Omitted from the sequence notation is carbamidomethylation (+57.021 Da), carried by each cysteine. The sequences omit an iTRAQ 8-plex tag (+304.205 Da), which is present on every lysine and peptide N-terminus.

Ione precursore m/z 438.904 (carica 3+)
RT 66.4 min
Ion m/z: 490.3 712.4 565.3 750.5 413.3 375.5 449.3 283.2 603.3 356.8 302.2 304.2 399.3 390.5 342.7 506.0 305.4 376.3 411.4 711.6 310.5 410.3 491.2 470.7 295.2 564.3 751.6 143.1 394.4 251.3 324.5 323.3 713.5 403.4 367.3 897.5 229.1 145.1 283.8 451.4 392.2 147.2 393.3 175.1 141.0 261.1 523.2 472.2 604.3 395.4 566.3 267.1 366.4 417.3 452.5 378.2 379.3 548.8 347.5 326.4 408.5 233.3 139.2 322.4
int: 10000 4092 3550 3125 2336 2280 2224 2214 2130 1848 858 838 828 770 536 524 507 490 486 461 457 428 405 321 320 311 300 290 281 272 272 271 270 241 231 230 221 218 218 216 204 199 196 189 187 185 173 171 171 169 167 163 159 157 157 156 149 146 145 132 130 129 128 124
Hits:
  LM(+15.99)FLDAER (prob. 0.99)
Formula: C51[13C]7H95N14[15N]O17S
Share of listed intensity explained: 75%
Bond coverage: 6 of 7
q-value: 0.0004
Stretches of unproven order: E7-R8
Fragment annotation: 490.3 y4; 712.4 b3; 565.3 b2; 750.5 y6; 413.3 b4^2; 375.5 y6^2 or y3; 449.3 y7^2; 283.2 b2^2; 603.3 y5; 356.8 b3^2; 302.2 y5^2; 304.2 y2; 491.2 y4 13C; 470.7 b5^2; 751.6 y6 13C; 713.5 b3 13C; 897.5 y7; 604.3 y5 13C; 566.3 b2 13C

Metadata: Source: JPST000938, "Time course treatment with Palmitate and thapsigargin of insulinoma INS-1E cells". Organism of origin: Rattus rattus. Enzymatic digestion was performed using trypsin. These are CID spectra acquired on LTQ Orbitrap Velos. Expect fragment mass errors of up to 0.5 m/z.